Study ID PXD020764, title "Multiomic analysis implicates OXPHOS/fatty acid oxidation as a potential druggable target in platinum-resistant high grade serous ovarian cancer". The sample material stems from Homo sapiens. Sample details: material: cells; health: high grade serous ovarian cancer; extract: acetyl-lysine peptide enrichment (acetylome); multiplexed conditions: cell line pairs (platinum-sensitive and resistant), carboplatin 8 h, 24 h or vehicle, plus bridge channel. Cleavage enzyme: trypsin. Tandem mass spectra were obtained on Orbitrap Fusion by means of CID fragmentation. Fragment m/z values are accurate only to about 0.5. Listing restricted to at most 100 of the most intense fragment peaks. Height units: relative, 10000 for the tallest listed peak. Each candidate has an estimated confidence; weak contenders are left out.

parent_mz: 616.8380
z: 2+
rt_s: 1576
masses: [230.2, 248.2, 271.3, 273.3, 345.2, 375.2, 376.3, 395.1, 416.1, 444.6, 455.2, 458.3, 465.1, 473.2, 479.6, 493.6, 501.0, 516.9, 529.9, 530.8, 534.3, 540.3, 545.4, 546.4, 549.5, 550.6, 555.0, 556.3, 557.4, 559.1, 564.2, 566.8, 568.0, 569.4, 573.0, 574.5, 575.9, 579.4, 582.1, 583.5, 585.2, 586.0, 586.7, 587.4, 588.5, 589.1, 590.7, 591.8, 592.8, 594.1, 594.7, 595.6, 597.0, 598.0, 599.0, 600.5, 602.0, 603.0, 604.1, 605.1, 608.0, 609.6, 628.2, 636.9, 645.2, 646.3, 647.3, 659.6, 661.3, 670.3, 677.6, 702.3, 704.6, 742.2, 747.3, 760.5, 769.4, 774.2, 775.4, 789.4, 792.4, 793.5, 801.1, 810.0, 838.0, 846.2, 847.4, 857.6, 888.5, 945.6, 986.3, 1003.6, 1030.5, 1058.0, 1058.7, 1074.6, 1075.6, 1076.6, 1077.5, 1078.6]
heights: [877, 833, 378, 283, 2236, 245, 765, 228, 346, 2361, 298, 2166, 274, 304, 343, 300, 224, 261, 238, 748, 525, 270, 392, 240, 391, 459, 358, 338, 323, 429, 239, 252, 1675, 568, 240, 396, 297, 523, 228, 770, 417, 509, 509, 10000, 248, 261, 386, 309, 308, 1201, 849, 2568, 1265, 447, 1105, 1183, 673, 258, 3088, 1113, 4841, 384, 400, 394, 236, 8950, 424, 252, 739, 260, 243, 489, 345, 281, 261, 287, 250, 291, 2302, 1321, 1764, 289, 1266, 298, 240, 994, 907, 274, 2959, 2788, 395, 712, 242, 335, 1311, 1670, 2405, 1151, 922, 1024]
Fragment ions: b1 345.2, y3 458.3, y4-H2O 569.4, y4 587.4, y4 isotope 588.5, precursor-H2O 2+ 608.0, b4 646.3, b4 isotope 647.3, y5 702.3, b5 775.4, y6 789.4, y7 888.5, b6 945.6
Interpretation: [TMT6plex]-DVSDEK[Acetyl]LR 99%
PTMs: a TMT 6/10/11-plex tag on the N-terminus and acetylation on K6; Chemical formula: C49[13C]4H90N13[15N]O19; Monoisotopic mass: 1231.6611 Da; Error: +0.3 ppm; Intensity explained: 42%; Bond coverage: 6 of 7; Organism: Homo sapiens; Measured neutral mass: 1231.661 Da; Residues the ladder does not order: L7-R8